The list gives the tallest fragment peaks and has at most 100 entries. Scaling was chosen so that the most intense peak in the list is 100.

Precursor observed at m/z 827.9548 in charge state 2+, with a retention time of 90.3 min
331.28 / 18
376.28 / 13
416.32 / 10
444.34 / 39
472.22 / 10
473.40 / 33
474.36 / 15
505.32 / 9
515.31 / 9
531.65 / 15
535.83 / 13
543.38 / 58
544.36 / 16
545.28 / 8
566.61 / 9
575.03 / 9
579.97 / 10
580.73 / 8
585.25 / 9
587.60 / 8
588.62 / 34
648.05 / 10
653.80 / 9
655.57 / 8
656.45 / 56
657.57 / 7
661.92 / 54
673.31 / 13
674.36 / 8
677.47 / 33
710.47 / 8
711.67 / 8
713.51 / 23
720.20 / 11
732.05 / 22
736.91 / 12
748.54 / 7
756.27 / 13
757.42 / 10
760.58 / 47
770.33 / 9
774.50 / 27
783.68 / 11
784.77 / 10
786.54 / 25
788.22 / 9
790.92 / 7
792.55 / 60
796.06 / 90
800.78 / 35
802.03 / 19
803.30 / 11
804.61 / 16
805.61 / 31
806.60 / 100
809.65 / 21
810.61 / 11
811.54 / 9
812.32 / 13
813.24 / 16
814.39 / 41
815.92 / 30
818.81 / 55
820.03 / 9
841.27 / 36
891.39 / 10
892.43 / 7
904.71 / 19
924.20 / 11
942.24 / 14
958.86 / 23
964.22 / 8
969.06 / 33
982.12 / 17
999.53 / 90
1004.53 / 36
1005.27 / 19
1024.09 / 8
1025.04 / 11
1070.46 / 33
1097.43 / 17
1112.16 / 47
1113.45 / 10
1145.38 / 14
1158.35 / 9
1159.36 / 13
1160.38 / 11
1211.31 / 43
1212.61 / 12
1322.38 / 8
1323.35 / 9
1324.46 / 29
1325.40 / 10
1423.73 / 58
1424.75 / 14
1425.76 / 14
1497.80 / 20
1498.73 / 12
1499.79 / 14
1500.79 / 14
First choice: [+229.1629]-TIVLGTPAYYDGR
Estimated confidence: very high, 99%
Other contenders: none
Theoretical neutral mass: 1653.8929 Da | Protein's organism: Homo sapiens | Observed mass: 1653.895 Da | Order not shown by the fragments: P7-A8, Y9-D11, G12-R13
Peak annotations: b1 (331.28); a2 (416.32); b2 (444.34); a3 (515.31); b3 (543.38); b3 isotope (544.36); b4 (656.45); b4 isotope (657.57); y5 (673.31); b5 (713.51); b6 (814.39); parent-H2O^2+ (818.81); y7 (841.27); y8 (942.24); y9 (999.53); y10 (1112.16); y11 (1211.31); y12 (1324.46); y12 isotope (1325.40); b11 (1423.73); b11 isotope (1424.75)

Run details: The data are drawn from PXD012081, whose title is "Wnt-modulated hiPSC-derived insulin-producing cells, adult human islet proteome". The biological source of the sample is Homo sapiens. The protein sample was treated with trypsin for digestion. Fragmentation by CID; spectra measured on Orbitrap Fusion. Expect fragment mass errors of up to 0.5 m/z.